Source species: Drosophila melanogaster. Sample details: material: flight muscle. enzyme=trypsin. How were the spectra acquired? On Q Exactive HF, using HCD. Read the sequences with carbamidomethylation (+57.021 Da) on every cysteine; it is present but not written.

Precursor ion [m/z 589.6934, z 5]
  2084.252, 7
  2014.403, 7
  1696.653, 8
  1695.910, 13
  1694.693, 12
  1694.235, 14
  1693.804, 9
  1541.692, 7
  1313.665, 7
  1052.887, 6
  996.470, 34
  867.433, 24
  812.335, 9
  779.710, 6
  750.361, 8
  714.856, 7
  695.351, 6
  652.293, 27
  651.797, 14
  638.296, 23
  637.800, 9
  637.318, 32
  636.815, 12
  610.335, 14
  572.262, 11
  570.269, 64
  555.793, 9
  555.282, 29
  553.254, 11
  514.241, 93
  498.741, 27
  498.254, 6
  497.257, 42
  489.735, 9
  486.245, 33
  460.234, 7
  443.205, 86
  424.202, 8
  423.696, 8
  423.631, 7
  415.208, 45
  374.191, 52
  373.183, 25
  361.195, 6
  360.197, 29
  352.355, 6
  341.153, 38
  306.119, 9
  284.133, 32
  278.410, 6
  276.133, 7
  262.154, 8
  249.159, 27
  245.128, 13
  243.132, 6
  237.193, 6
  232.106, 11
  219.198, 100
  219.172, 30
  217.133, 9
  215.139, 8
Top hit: PYNHYHLVDYLTGVYLEEQLHGQR [probable]
Mods: none | Calculated monoisotopic mass: 2943.4304 Da | Backbone bonds with an ion: 11 of 23 | Precursor neutral mass: 2943.431 Da
Assigned peaks: 360.197: y(3) | 361.195: y(6)-NH3²⁺ | 489.735: y(8)-H2O²⁺ | 497.257: y(4) | 498.741: y(8)²⁺ | 555.282: y(9)²⁺ | 570.269: b(9)²⁺ | 610.335: y(5) | 636.815: y(10)²⁺ | 651.797: b(10)²⁺ | 714.856: y(12)²⁺ | 750.361: b(12)-NH3²⁺ | 812.335: b(6) | 867.433: y(7) | 996.470: y(8)